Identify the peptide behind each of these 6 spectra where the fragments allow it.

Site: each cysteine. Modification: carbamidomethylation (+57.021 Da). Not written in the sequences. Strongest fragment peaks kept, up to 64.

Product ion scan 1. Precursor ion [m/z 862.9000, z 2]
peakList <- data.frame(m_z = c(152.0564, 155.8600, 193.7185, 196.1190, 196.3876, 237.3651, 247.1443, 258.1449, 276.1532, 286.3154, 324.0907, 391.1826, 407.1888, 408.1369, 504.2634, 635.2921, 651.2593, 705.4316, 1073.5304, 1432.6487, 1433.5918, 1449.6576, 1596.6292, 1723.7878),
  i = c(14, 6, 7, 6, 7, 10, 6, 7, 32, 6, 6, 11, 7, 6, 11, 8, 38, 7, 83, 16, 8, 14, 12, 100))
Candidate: KYDEDPIETEIDEK at M+1 [0.90]
Assigned peaks:
258.1449 → y2-H2O
276.1532 → y2
391.1826 → y3
407.1888 → b3
408.1369 → YDE internal
504.2634 → y4
651.2593 → b5
1073.5304 → y9
1432.6487 → y12
1723.7878 → prec

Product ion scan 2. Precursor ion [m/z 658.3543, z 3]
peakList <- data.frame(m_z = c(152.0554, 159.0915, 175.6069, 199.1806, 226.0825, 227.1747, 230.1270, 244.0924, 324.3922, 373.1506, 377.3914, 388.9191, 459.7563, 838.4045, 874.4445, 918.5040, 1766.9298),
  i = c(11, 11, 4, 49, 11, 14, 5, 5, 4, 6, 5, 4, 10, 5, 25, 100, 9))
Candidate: NEWEAVVLIPFIEEKR at M+1 [0.60]
Assigned peaks:
159.0915 → imm W
199.1806 → LI-CO internal
226.0825 → b2-H2O
227.1747 → LI internal
244.0924 → b2
459.7563 → y7++
918.5040 → y7

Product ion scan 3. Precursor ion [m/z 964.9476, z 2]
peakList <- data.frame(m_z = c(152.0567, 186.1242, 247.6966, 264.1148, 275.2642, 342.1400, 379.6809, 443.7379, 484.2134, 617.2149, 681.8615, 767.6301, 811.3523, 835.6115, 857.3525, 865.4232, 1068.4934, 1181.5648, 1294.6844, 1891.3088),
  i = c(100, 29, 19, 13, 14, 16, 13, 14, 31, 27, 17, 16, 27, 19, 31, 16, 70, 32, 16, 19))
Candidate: EFDDAGLILQEVDAAHAD [0.90]
Assigned peaks:
342.1400 → y3
484.2134 → y5
617.2149 → b6-H2O
1068.4934 → y10

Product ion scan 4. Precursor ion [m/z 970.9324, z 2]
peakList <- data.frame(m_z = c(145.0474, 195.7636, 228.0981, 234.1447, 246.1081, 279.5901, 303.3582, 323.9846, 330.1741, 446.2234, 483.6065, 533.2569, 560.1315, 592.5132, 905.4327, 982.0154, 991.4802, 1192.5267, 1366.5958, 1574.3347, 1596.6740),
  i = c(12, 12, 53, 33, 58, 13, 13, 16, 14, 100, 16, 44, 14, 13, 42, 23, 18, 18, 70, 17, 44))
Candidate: SSAVTESSESASDVASPDSK [0.90]
Assigned peaks:
228.0981 → b3-H2O
234.1447 → y2
246.1081 → b3
446.2234 → b5
533.2569 → y5
1192.5267 → y12
1366.5958 → y14
1596.6740 → y16

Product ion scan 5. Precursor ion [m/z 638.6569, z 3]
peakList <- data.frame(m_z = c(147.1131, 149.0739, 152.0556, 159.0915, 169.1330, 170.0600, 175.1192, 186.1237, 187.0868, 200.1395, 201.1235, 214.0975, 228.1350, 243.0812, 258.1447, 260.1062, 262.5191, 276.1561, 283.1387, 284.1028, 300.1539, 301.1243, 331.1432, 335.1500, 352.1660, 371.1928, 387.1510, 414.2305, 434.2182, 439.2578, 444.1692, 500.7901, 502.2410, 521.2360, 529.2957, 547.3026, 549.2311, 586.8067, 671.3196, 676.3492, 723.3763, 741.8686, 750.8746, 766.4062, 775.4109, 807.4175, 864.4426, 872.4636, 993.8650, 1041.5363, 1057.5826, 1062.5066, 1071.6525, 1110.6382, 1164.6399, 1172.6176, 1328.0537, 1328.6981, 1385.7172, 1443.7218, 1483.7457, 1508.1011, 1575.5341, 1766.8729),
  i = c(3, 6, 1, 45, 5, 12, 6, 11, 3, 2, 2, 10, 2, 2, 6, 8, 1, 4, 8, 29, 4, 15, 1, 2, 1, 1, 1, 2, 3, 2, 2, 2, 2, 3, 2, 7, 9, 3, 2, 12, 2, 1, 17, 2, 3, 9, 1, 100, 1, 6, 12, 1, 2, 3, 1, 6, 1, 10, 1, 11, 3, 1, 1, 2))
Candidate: WNLGN[+0.9840]GVDGKPVELVCR [0.98]
Assigned peaks:
159.0915 → imm W
175.1192 → y1
186.1237 → GK internal
200.1395 → NL-CO internal
228.1350 → NL internal
260.1062 → VC internal
284.1028 → b2-NH3
301.1243 → b2
335.1500 → y2
387.1510 → N[+0.9840]GVD internal
434.2182 → y3
439.2578 → PVEL internal
500.7901 → y8++
529.2957 → y9++
547.3026 → y4
586.8067 → y10++
676.3492 → y5
741.8686 → y14-H2O++
750.8746 → y14++
775.4109 → y6
807.4175 → y15++
864.4426 → y16++
872.4636 → y7
1057.5826 → y9
1172.6176 → y10
1328.6981 → y12
1443.7218 → y13
1483.7457 → y14-NH3

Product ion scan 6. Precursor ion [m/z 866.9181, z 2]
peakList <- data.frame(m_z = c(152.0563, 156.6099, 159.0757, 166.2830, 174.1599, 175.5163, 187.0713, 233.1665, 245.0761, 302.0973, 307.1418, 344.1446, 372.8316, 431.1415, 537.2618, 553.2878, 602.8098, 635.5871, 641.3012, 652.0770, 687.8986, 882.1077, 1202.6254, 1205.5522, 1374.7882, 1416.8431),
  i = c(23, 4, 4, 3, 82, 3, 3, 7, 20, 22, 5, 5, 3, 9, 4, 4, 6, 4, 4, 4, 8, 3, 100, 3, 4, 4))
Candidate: DADEVPPENVLFVCK at M+1 [0.90]
Assigned peaks:
159.0757 → a2
187.0713 → b2
245.0761 → DE internal
302.0973 → b3
307.1418 → y2
344.1446 → DEV internal
431.1415 → b4
553.2878 → y4
1202.6254 → y10

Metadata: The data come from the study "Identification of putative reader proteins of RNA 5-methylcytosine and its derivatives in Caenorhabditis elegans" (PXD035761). The sample was sourced from Caenorhabditis elegans. The protease used was trypsin. Spectra from Q Exactive. Fragments with a clear isotope pattern were recalculated as singly charged ions.